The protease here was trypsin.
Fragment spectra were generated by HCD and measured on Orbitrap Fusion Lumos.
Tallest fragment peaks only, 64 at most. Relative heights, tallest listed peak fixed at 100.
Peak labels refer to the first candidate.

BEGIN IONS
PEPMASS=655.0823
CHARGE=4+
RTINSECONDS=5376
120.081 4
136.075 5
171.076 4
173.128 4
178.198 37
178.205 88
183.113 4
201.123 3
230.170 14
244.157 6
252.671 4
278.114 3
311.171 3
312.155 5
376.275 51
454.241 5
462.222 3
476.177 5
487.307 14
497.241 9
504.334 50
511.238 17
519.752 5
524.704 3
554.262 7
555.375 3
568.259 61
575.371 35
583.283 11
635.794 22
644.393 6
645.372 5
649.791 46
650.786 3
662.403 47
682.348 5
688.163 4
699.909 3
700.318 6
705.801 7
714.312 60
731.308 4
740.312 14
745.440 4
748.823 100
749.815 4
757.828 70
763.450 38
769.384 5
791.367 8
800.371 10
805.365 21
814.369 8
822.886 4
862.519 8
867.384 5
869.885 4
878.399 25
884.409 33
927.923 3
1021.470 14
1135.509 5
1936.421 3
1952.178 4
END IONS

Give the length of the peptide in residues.
It has 21 residues.

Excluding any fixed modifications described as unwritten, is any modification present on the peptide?
Modified: yes (a TMT 6/10/11-plex tag on K21).

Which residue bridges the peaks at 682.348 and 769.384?
The match is serine (S): gap 87.036, residue mass 87.032.

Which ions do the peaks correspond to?
mz,ion
376.275,y1+
504.334,y2+
252.671,y2++
575.371,y3+
662.403,y4+
763.450,y5+
862.519,y6+
454.241,b4+
583.283,b5+
682.348,b6+
769.384,b7+
884.409,b8+
1021.470,b9+
511.238,b9++
1135.509,b10+
568.259,b10++
649.791,b11++
714.312,b12++
757.828,b13++
814.369,b14++
878.399,b15++
487.307,y2-NH3+
244.157,y2-NH3++
644.393,y4-H2O+
645.372,y4-NH3+
745.440,y5-H2O+
867.384,b8-NH3+
705.801,b12-NH3++
748.823,b13-H2O++
805.365,b14-H2O++
869.885,b15-NH3++
173.128,internal SI-CO
183.113,internal SI-H2O
201.123,internal SI
278.114,internal NY
136.075,immonium Y
230.170,intact tag

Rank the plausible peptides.
* RAPEEVSDHNYESIQVTSAQK[TMT6plex] | almost certain

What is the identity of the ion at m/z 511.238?
m/z: 511.238 | Ion: b9++ | Description: the first 9 residues (RAPEEVSDH), charge 2+

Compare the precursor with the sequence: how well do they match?
From the calculated m/z, 655.0818, an error of +0.7 ppm follows.

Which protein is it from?
Delta(3,5)-Delta(2,4)-dienoyl-CoA isomerase, mitochondrial (Ech1, O35459), residues 44 to 64.